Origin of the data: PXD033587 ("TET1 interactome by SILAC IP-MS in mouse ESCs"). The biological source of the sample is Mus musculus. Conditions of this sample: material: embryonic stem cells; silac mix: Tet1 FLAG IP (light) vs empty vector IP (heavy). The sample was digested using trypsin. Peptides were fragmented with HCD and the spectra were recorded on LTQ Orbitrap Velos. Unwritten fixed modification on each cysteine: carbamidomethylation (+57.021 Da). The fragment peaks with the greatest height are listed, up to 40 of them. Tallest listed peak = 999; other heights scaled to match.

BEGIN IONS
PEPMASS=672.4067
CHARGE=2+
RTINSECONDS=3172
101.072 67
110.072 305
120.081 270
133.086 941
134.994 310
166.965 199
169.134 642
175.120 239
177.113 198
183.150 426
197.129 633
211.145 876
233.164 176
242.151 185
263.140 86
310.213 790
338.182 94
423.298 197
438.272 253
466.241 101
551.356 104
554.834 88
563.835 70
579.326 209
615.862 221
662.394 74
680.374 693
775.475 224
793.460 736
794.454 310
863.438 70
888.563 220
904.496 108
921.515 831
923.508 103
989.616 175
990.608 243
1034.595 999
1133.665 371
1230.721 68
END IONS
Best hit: LPVLQLTIQYR
Certainty: 0.99
Elemental formula: C63H106N16O16; Calculated mass: 1342.7973 Da; Precursor error: +1.2 ppm; Explained intensity: 69%; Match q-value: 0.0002; Precursor neutral mass: 1342.799 Da
Peak labels:
* 175.120 = y1
* 338.182 = y2
* 466.241 = y3
* 579.326 = y4
* 680.374 = y5
* 793.460 = y6
* 921.515 = y7
* 1034.595 = y8
* 1133.665 = y9
* 1230.721 = y10
* 615.862 = y10^2+
* 211.145 = b2
* 310.213 = b3
* 423.298 = b4
* 551.356 = b5
* 904.496 = y7-17
* 183.150 = a2
* 169.134 = int PV-28
* 197.129 = int PV
* 242.151 = int LQ
* 438.272 = int PVLQ
* 101.072 = Imm-Q